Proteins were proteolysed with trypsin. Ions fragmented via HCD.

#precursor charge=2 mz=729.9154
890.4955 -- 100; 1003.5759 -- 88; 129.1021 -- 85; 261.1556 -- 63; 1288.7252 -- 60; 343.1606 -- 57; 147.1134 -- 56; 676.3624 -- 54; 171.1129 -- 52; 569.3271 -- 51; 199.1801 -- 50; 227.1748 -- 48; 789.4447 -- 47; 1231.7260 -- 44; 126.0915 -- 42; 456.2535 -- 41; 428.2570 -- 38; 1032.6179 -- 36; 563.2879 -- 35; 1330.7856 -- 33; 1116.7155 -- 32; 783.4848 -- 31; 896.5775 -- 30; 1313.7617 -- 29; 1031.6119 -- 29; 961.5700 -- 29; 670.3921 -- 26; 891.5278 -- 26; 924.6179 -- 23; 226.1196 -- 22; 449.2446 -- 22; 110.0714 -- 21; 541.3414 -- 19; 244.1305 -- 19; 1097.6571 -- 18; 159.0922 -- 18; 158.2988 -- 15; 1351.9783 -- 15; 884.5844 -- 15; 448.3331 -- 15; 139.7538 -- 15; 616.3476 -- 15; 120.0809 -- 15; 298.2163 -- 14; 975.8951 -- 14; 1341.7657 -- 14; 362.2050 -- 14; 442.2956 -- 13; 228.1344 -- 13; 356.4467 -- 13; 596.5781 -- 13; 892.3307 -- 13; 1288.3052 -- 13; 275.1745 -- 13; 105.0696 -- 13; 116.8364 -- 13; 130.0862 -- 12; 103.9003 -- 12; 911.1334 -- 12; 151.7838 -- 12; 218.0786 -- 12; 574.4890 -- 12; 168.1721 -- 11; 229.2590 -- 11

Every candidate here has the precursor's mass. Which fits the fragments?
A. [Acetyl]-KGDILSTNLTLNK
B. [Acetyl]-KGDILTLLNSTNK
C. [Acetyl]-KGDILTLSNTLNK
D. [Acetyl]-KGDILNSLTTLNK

Selected: B, [Acetyl]-KGDILTLLNSTNK.

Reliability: almost certain, 99%
Explained peaks: [(147.1134, "y1"), (261.1556, "y2"), (362.2050, "y3"), (563.2879, "y5"), (676.3624, "y6"), (789.4447, "y7"), (890.4955, "y8"), (1003.5759, "y9"), (616.3476, "y11++"), (1288.7252, "y12"), (171.1129, "b1"), (228.1344, "b2"), (343.1606, "b3"), (456.2535, "b4"), (569.3271, "b5"), (129.1021, "y1-H2O"), (130.0862, "y1-NH3"), (244.1305, "y2-NH3"), (199.1801, "int(IL-CO)"), (227.1748, "int(IL)")]